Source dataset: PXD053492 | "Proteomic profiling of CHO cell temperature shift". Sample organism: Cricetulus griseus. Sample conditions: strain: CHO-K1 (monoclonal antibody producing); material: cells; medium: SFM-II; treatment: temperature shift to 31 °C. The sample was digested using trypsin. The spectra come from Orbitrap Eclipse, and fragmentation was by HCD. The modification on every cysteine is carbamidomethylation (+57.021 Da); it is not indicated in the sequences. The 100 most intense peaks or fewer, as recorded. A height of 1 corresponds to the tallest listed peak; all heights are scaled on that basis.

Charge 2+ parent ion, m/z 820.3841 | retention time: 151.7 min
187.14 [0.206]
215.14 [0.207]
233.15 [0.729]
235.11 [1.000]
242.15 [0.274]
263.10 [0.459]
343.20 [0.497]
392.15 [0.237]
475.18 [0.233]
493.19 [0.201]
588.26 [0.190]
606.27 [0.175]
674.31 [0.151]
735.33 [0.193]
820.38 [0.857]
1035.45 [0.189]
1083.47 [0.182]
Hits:
* DFETLENWMLQTL	0.99
PTMs: none | Mass error: -3.8 ppm | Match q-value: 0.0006 | Measured neutral mass: 1638.754 Da | Specificity: one end was not made by the enzyme | Residues whose order the peaks leave open: D1-F2, N7-W8, M9-Q11, T12-L13
Annotation: 215.14 (y2-H2O); 233.15 (y2); 235.11 (a2); 242.15 (LQ internal); 263.10 (b2); 343.20 (y3-H2O); 392.15 (b3); 475.18 (b4-H2O); 493.19 (b4); 588.26 (b5-H2O); 606.27 (b5); 735.33 (b6); 1035.45 (b8)